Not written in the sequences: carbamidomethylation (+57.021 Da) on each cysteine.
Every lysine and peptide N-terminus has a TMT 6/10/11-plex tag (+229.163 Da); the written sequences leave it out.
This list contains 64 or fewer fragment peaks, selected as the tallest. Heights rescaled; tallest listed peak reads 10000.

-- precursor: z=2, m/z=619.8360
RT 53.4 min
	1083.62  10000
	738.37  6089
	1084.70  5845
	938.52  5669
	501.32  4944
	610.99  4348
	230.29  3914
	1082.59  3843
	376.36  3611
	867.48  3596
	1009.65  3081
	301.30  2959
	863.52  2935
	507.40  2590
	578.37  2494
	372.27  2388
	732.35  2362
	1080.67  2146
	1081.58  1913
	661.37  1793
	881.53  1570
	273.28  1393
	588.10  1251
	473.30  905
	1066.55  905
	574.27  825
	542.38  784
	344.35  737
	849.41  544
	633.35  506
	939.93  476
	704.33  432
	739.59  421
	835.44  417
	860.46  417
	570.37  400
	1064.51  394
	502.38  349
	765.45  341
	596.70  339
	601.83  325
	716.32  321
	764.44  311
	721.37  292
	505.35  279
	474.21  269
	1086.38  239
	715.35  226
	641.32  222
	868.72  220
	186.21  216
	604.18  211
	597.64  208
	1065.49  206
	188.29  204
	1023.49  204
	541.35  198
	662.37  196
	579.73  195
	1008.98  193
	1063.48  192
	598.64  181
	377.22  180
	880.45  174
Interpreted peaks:
376.36	y(1)
507.40	y(2)
578.37	y(3)
738.37	y(4)
867.48	y(5)
938.52	y(6)
301.30	b(1)
372.27	b(2)
501.32	b(3)
661.37	b(4)
732.35	b(5)
863.52	b(6)
721.37	y(4)-NH3
849.41	y(5)-H2O
715.35	b(5)-NH3
273.28	a(1)
344.35	a(2)
473.30	a(3)
633.35	a(4)
835.44	a(6)
610.99	p-H2O++
377.22	y(1) isotope
502.38	b(3) isotope
662.37	b(4) isotope
Peptide candidates: {"AAECAMK": "very high"}
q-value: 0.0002
Organism: Paratrimastix pyriformis
Residues the ladder does not order: none

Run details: Organism(s): Paratrimastix pyriformis. Recorded for this sample: material: cells; tmt channels: differential centrifugation subcellular fractions (LOPIT). Enzyme used for proteolysis: trypsin. The measurements used Orbitrap Fusion as the mass spectrometer and CID for fragmentation. Low-resolution MS/MS; allow 0.5 m/z on fragment masses.